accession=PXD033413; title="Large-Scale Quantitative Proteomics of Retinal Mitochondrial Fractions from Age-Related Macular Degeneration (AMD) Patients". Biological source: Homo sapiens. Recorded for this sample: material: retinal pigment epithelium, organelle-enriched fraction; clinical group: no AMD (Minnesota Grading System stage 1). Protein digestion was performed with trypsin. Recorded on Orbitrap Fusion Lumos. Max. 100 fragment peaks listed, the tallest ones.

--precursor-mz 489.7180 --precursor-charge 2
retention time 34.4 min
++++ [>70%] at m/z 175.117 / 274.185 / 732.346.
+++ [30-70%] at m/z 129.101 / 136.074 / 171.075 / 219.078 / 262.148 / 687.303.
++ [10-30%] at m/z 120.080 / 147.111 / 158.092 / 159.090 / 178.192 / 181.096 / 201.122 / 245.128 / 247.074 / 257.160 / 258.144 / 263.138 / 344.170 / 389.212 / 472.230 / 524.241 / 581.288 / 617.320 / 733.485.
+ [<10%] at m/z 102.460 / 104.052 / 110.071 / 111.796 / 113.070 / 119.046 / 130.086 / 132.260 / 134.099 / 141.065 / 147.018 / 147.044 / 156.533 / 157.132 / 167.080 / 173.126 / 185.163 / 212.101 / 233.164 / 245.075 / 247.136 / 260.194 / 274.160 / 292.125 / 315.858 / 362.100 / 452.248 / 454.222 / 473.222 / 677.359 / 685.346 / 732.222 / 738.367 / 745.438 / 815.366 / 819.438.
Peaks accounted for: 175.117 is y1 +R | 262.148 is y2 +S | 524.241 is y4 +FD | 687.303 is y5 +Y | 815.366 is y6 +Q | 292.125 is b2 +YQ | 158.092 is y1-NH3 | 120.080 is imm F | 136.074 is imm Y
Top candidate: YQYFDSR
Confidence: 98%
Chemical formula: C45H59N11O14; Error: -2.9 ppm; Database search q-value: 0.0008; From protein: Transmembrane protein 18 (TMEM18, Q96B42); Location: 83-89; Organism: Homo sapiens; Precursor neutral mass: 977.421 Da; Stretches of unproven order: F4-D5